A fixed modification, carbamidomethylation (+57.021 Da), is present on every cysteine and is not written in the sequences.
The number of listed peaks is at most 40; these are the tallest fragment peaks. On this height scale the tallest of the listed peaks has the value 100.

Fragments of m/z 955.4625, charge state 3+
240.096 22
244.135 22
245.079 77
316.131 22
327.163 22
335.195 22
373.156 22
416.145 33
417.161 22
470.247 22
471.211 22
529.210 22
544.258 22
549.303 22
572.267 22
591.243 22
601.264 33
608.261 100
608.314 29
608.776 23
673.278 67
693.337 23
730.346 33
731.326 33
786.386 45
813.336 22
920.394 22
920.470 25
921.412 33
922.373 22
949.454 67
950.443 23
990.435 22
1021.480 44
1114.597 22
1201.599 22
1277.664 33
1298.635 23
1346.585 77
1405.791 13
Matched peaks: 335.195: y3, 693.337: y6, 920.470: y8, 673.278: b6, 786.386: b7, 949.454: b8, 608.261: b10++, 1346.585: b11, 730.346: b12++, 1114.597: y10-H2O, 1021.480: b18-NH3++, 416.145: int EGND
Interpretation: TREGNDLYHEMIESGVINLKDDTSK - strong
Matched intensity: 44%
Cleavages seen: 9 of 24
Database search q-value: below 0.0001

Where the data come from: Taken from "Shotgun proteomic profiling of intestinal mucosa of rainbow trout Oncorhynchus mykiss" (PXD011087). Sampled organism(s): Oncorhynchus mykiss. Sample details: material: posterior intestinal mucosa; treatment: Yersinia ruckeri biotype 1 (CSF007-82) bath exposure; time: 3 days post exposure; extract: FASP tryptic digest. Protease used: trypsin. Acquisition was done on TripleTOF 5600.